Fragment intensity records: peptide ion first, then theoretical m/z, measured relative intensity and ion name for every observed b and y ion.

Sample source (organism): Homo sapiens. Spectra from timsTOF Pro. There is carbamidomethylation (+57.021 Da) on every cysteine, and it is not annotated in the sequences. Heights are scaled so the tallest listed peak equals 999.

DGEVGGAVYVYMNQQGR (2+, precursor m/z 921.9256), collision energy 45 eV
586.247	969 <b7>
602.300	436 <y5>
685.315	775 <b8>
733.341	896 <y6>
848.378	430 <b9>
896.404	430 <y7>
947.447	388 <b10>
995.473	999 <y8>
1158.536	612 <y9>
1257.604	254 <y10>
1328.642	266 <y11>
1385.663	285 <y12>
1442.685	333 <y13>
1541.753	303 <y14>

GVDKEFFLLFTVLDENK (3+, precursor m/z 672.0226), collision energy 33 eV
261.156	999 <y2>
483.251	534 <y8++>
505.225	486 <y4>
529.262	417 <b5>
618.309	556 <y5>
649.345	556 <b11++>
676.330	646 <b6>
717.378	956 <y6>
755.421	818 <b13++>
818.425	796 <y7>
823.398	700 <b7>
929.485	491 <y15++>
934.477	379 <b16++>
936.483	550 <b8>
965.494	192 <y8>
1049.567	369 <b9>

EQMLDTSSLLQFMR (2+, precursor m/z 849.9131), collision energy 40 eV
453.228	286 <y3>
502.233	640 <b4>
581.286	387 <y4>
617.260	533 <b5>
694.370	213 <y5>
894.487	578 <y7>
981.519	180 <y8>
1082.566	298 <y9>
1197.593	999 <y10>
1310.677	320 <y11>
1441.718	438 <y12>

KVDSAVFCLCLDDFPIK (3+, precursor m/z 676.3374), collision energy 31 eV
343.198	431 <b3>
357.250	467 <y3>
501.267	567 <b5>
504.247	839 <y8++>
504.318	567 <y4>
600.335	999 <b6>
640.804	715 <y10++>
714.339	615 <y11++>
734.372	633 <y6>
747.404	396 <b7>
762.347	408 <b13++>
847.456	733 <y7>
907.434	426 <b8>
1007.487	443 <y8>
1020.518	414 <b9>
1120.571	207 <y9>
1180.549	290 <b10>